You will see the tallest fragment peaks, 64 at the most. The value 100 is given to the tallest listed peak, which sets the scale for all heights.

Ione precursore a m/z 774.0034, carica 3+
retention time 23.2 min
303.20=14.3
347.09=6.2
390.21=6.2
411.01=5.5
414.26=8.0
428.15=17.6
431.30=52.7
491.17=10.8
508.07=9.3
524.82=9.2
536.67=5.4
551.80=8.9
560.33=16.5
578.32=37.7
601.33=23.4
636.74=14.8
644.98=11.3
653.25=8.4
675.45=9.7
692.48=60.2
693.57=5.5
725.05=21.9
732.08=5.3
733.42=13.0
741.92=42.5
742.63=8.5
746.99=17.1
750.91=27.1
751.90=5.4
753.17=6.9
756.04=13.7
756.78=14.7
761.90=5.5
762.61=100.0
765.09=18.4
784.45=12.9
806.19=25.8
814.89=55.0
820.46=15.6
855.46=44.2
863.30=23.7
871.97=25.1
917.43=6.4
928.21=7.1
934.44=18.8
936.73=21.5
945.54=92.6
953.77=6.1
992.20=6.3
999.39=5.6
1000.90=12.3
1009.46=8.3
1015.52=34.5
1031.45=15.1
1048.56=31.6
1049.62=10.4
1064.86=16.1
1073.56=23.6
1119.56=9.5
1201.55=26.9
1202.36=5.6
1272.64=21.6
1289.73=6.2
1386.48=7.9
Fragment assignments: 303.20 = y2 +QR, 431.30 = y3 +Q, 578.32 = y4 +F, 692.48 = y5 +N, 820.46 = y6 +Q, 411.01 = y6 2+, 934.44 = y7 +N, 1048.56 = y8 +N, 524.82 = y8 2+, 1119.56 = y9 +A, 653.25 = y11 2+ +GE, 733.42 = y12 2+ +C[Carbamidomethyl], 784.45 = b4, 855.46 = b5 +A, 1015.52 = b6 +C[Carbamidomethyl], 1201.55 = b8 +GE, 601.33 = b8 2+, 1272.64 = b9 +A, 636.74 = b9 2+, 1386.48 = b10 +N, 750.91 = b11 2+ +N, 814.89 = b12 2+ +Q, 871.97 = b13 2+ +N, 945.54 = b14 2+ +F, 1009.46 = b15 2+ +Q, 1073.56 = b16 2+ +Q, 414.26 = y3-NH3, 675.45 = y5-NH3, 917.43 = y7-NH3, 741.92 = b11-H2O 2+, 560.33 = y9 2+ or y4-H2O, 693.57 = y5 iso1, 1049.62 = y8 iso1, 1202.36 = b8 iso1
Leading candidate: [TMT6plex]-EYM[Oxidation]DAC[Carbamidomethyl]GEANNQNFQQR
Probability: 99%
Close rivals: none found
Theoretical neutral mass: 2318.9847 Da | Mass error: +1.6 ppm | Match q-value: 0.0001 | Protein: Zinc finger CCHC domain-containing protein 8 (ZCCHC8, Q6NZY4) | Location: 257-273 | Taxon: Homo sapiens | Observed mass: 2318.988 Da

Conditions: Organism: Homo sapiens. Conditions of this sample: run type: fraction series; strain: Jurkat; material: cells; health: T-cell acute lymphoblastic leukemia cell line; time: 4 hours; tmt channels: vehicle (DMSO) x3, ALV1 1 µM, ALV2 1 µM; fraction: 11. Peptides were produced with trypsin as the protease. Spectra were acquired by CID fragmentation; the instrument was Orbitrap Fusion Lumos. The fragment scans are low resolution (about ±0.5 m/z).